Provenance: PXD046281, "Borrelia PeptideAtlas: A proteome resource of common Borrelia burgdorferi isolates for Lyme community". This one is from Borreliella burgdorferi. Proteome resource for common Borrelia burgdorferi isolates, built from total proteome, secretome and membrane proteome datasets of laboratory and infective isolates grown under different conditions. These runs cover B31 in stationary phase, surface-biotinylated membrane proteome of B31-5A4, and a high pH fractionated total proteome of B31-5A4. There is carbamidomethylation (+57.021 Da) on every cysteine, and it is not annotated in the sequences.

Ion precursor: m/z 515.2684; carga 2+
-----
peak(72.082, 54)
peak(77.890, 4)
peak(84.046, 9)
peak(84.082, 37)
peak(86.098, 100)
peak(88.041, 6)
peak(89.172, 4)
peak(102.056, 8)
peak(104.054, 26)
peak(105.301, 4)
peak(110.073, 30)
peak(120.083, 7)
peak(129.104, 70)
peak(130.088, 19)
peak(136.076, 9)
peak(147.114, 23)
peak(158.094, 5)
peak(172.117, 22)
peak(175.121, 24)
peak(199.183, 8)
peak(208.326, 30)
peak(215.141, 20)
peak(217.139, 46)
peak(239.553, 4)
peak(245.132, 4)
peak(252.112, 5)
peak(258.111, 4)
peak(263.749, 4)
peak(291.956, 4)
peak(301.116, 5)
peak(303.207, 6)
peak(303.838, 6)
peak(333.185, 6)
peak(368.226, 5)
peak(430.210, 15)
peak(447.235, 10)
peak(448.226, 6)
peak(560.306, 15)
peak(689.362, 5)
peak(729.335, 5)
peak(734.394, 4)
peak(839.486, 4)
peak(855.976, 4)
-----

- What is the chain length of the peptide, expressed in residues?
  8 residues.

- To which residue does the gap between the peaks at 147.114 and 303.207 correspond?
  Gap 156.093: arginine (R), residue mass 156.101.

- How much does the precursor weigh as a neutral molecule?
  Taking the proton mass 1.00728 off the m/z and then multiplying by 2 gives 1028.522 Da.

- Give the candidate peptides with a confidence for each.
  KGFNS[Phospho]IRK (almost certain, 99%)

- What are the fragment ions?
  84.082: immonium K-NH3, 86.098: immonium L/I, 120.083: immonium F, 129.104: y(1)-H2O, 130.088: y(1)-NH3, 147.114: y(1), 303.207: y(2), 333.185: b(3), 430.210: b(4)-NH3, 447.235: b(4)

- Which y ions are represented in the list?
  y1 and y2.

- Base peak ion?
  m/z 86.098 is identified as immonium L/I, representing the immonium ion of leucine or isoleucine.

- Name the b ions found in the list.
  b3 and b4.